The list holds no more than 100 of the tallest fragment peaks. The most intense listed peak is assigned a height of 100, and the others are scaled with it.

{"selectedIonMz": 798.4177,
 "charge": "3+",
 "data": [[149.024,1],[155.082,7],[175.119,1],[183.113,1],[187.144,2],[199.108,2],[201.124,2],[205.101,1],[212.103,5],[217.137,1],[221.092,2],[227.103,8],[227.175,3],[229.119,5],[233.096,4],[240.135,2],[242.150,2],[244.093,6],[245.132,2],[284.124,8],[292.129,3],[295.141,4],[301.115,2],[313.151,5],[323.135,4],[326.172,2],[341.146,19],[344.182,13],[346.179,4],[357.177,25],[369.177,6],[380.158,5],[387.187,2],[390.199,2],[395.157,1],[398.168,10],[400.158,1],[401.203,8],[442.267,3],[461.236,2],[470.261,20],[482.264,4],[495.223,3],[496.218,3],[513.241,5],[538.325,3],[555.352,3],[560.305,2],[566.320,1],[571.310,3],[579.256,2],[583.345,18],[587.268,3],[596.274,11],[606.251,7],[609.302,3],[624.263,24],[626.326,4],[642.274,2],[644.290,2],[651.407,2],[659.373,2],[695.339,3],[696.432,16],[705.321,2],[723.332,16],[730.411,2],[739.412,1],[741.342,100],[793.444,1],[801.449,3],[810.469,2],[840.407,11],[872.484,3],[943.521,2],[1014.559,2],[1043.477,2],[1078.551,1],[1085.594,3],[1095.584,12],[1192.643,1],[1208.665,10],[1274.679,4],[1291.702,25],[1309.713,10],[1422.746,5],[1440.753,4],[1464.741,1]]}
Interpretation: LDQILLNGNNITMLVPGGEGPEV
Match probability: 99%
Formula: C104H173N27O35S; Matched intensity: 73%; Cleavages seen: 16 of 22; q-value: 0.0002; Source protein: U6 snRNA-associated Sm-like protein LSm5 (Lsm5, P62322)
Assignments: 155.082 -> int. PG | 199.108 -> int. PE-CO | 201.124 -> a2 | 205.101 -> int. TM-CO | 212.103 -> int. PGG | 217.137 -> int. ML-CO | 227.103 -> int. PE | 227.175 -> int. IL | 229.119 -> b2 | 233.096 -> int. TM | 242.150 -> int. QI | 244.093 -> int. DQ | 245.132 -> int. ML | 284.124 -> int. EGP | 301.115 -> int. GGEG | 326.172 -> y3-H2O | 341.146 -> int. PGGE | 344.182 -> y3 | 346.179 -> int. ITM | 357.177 -> b3 | 398.168 -> int. PGGEG | 400.158 -> int. NGNN | 401.203 -> y4 | 442.267 -> a4 | 470.261 -> b4 | 495.223 -> int. PGGEGP | 555.352 -> a5 | 566.320 -> b5-NH3 | 583.345 -> b5 | 587.268 -> y6 | 644.290 -> y7 | 696.432 -> b6 | 723.332 -> y8-H2O | 741.342 -> y8 | 793.444 -> b7-NH3 | 810.469 -> b7 | 840.407 -> y9 | 1078.551 -> b10-NH3 | 1095.584 -> b10 | 1208.665 -> b11 | 1291.702 -> b12-H2O | 1309.713 -> b12 | 1422.746 -> b13-H2O | 1440.753 -> b13

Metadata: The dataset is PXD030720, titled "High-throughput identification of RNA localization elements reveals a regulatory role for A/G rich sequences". Taxon: Mus musculus. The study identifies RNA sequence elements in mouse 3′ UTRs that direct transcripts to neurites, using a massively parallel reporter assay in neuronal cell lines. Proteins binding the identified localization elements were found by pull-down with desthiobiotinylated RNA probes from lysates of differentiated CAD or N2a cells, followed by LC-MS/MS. Sample details: material: RNA pull-down eluate from differentiated neuronal cell lysate; extract: desthiobiotinylated RNA affinity purification. Digestion: trypsin. MS instrument: Q Exactive HF. Where isotope peaks gave a fragment's charge, it was converted to its singly charged m/z.